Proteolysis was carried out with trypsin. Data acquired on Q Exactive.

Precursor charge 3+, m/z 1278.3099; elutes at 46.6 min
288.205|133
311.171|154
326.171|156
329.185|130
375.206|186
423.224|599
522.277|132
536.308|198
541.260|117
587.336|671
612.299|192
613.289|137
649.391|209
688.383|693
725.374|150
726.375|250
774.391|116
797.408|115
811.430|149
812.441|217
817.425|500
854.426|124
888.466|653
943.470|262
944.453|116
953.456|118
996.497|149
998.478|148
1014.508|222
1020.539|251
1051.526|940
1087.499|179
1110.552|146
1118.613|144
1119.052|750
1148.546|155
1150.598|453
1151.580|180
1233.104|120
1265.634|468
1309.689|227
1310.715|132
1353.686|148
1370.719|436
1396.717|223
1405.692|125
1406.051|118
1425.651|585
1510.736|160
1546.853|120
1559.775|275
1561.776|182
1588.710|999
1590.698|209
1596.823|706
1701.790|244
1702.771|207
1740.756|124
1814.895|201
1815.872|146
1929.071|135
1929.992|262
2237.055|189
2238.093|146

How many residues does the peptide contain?
It has 34 residues.

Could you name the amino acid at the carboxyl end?
That is arginine (R).

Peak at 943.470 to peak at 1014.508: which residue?
Measured gap 71.038 versus residue mass 71.037: a match to alanine (A).

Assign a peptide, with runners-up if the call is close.
NTIETALAEALKDPEPPLDLLYC(+57.02)DVYAETPMAIR
Conf.: high, 99%
Other possibilities: none in contention

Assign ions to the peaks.
288.205 (y2) | 311.171 (b3-H2O) | 326.171 (internal PLD) | 329.185 (b3) | 423.224 (internal PPLD) | 536.308 (internal PPLDL) | 541.260 (b5-H2O) | 587.336 (y5) | 612.299 (b6-H2O) | 613.289 (b6-NH3) | 649.391 (internal PPLDLL) | 688.383 (y6) | 725.374 (b7-H2O) | 726.375 (b7-NH3) | 797.408 (b8-NH3) | 817.425 (y7) | 888.466 (y8) | 943.470 (b9) | 996.497 (b10-H2O) | 1014.508 (b10) | 1051.526 (y9) | 1110.552 (b11-NH3) | 1119.052 (y19++) | 1150.598 (y10) | 1265.634 (y11) | 1353.686 (y23++) | 1370.719 (b13) | 1425.651 (y12) | 1588.710 (y13) | 1596.823 (b15) | 1701.790 (y14) | 1814.895 (y15) | 2237.055 (y19)

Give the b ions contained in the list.
b3, b9, b10, b13 and b15.

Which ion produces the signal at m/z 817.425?
The peak at m/z 817.425 comes from y7, that is, the last 7 residues (ETPMAIR), charge 1+.